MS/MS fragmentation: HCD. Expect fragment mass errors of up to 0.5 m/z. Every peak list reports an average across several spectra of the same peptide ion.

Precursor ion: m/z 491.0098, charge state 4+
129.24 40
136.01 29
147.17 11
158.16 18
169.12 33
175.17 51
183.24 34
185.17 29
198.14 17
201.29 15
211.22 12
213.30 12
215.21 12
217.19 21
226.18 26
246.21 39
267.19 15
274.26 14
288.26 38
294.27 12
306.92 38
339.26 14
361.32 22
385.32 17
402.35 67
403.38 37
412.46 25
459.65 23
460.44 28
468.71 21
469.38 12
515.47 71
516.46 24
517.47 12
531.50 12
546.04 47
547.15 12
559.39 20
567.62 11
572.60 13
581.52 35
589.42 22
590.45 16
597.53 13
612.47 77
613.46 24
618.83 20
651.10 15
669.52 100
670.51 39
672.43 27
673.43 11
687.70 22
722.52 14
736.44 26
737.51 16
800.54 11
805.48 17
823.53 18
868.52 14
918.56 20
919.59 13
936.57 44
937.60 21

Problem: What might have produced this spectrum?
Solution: GLHNHYTLPGAMGPIQVR
Assignment confidence: secure

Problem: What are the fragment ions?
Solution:
669.52: y6
612.47: y5
515.47: y4
402.35: y3
175.17: y1
546.04: b10 2+
936.57: b8
670.51: y6 13C
306.92: y5 2+
581.52: b11 2+
412.46: b7 2+
516.46: y4 13C
613.46: y5 13C
937.60: b8 13C
918.56: b8-H2O
559.39: b5
823.53: b7
158.16: y1-NH3
805.48: b7-H2O
385.32: y3-NH3
274.26: y2
722.52: b6
919.59: b8-H2O 13C
800.54: y7

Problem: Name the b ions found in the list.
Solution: b5, b6, b7, b8, b10 and b11.

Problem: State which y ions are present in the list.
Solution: y1, y2, y3, y4, y5, y6 and y7.

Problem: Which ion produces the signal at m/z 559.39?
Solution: The peak at m/z 559.39 is the ion b5, which here means the first 5 residues (GLHNH), charge 1+.